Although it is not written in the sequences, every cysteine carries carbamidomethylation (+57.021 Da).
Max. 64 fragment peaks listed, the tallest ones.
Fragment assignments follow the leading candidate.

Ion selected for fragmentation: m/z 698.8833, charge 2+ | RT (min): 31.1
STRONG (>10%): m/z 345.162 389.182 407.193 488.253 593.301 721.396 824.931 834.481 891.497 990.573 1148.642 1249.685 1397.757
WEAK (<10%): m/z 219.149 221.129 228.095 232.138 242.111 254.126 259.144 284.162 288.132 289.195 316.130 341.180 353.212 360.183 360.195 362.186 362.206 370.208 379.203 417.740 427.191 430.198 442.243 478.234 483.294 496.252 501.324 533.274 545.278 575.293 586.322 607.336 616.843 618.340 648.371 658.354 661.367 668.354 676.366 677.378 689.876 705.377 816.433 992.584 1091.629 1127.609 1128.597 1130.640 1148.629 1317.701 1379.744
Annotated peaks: 232.138 (y2+ +GR) | 496.252 (y4+ +TY) | 593.301 (y5+ +P) | 721.396 (y6+ +K) | 834.481 (y7+ +I) | 417.740 (y7++) | 891.497 (y8+ +G) | 990.573 (y9+ +V) | 1091.629 (y10+ +T) | 1148.642 (y11+ +G) | 1249.685 (y12+ +T) | 407.193 (b4+) | 676.366 (b7+ +VGI) | 478.234 (y4-H2O+) | 575.293 (y5-H2O+) | 1130.640 (y11-H2O+) | 616.843 (y12-NH3++) | 288.132 (b3-H2O+) | 389.182 (b4-H2O+) | 488.253 (b5-H2O+) | 545.278 (b6-H2O+) | 658.354 (b7-H2O+) | 221.129 (a2+) | 648.371 (a7+) | 689.876 (parent-H2O++)
Peptide call: FTGTVGIKPTYGR, probability 99%
Calculated mass: 1395.7510 Da
Matched intensity: 60%
Source protein: Glutamyl-tRNA(Gln) amidotransferase subunit A (gatA, B8GZJ5)
Protein positions: 188-200
Residues the ladder does not order: T10-Y11, G12-R13

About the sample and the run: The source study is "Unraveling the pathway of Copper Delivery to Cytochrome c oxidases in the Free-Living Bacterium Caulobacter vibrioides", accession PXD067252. The sample material stems from Caulobacter vibrioides NA1000. Conditions of this sample: strain: NA1000; material: whole cells. The protease here was trypsin. Analysis was carried out on timsTOF Pro.